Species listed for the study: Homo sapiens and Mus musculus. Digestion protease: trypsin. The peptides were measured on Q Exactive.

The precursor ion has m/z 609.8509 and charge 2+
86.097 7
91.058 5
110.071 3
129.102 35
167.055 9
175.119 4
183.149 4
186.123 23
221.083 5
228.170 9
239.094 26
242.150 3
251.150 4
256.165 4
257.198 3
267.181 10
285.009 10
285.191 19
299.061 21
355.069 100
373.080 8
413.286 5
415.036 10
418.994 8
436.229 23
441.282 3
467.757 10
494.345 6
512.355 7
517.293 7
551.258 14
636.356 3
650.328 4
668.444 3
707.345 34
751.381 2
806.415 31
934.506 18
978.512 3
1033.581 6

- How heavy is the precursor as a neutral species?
  Multiplying (m/z − 1.00728) by 2 gives a neutral mass of 1217.687 Da.

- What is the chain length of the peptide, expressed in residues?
  It contains 12 residues.

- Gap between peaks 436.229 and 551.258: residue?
  Gap 115.029: asparagine (N) with deamidation, residue mass 115.027.

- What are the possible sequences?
  GKVKVGVN[Deamidated]GFGR (almost certain, 99%)

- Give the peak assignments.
  175.119 y1 | 186.123 b2 | 228.170 int KV | 256.165 int VGV | 257.198 a3 | 267.181 b3-H2O | 285.191 b3 | 413.286 b4 | 436.229 y4 | 467.757 y9++ | 494.345 b5-H2O | 512.355 b5 | 517.293 y10++ | 551.258 y5 | 650.328 y6 | 668.444 b7 | 707.345 y7 | 806.415 y8 | 934.506 y9 | 1033.581 y10